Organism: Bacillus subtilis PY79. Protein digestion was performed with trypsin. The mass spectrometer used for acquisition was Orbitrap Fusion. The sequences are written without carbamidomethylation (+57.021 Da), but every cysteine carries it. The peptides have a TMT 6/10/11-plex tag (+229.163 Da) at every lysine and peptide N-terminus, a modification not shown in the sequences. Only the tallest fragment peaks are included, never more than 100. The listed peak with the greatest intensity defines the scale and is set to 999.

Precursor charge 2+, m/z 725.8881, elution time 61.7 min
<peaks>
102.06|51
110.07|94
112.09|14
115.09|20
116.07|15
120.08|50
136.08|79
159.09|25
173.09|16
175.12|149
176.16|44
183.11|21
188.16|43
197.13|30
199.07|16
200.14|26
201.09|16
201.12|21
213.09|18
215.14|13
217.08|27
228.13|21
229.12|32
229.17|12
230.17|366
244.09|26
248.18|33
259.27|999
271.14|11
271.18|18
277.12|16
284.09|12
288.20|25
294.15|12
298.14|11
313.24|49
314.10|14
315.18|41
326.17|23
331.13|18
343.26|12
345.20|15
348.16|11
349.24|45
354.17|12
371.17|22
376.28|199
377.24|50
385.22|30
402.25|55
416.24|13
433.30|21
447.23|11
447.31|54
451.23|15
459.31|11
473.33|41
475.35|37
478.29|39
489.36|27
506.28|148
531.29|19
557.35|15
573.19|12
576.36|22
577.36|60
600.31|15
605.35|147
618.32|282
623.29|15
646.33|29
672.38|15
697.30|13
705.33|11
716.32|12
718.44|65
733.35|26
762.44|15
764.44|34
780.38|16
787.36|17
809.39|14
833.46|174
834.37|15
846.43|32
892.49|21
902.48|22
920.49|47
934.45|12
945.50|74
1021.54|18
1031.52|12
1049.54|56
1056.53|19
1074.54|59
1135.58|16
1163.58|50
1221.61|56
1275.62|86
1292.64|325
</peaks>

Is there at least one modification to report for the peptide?
No.

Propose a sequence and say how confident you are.
1) FEVIDSENLR	firm, 99%

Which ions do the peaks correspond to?
102.06 imm E
112.09 imm R-NH3
120.08 imm F
175.12 y1
230.17 intact tag
271.18 y2-NH3
288.20 y2
331.13 internal SEN
349.24 a1
377.24 b1
385.22 y3-NH3
402.25 y3
478.29 a2
506.28 b2
531.29 y4
577.36 a3
600.31 y5-H2O
605.35 b3
618.32 y5
716.32 y6-NH3
718.44 b4
733.35 y6
833.46 b5
846.43 y7
902.48 b6-H2O
920.49 b6
945.50 y8
1021.54 a7
1031.52 b7-H2O
1049.54 b7
1056.53 y9-H2O
1074.54 y9
1135.58 a8
1163.58 b8

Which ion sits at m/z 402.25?
The signal at m/z 402.25 is annotated y3: the last 3 residues (NLR), charge 1+.

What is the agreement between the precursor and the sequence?
Against the calculated m/z of 725.8906, the error is -3.4 ppm.

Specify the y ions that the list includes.
y1, y2, y3, y4, y5, y6, y7, y8 and y9.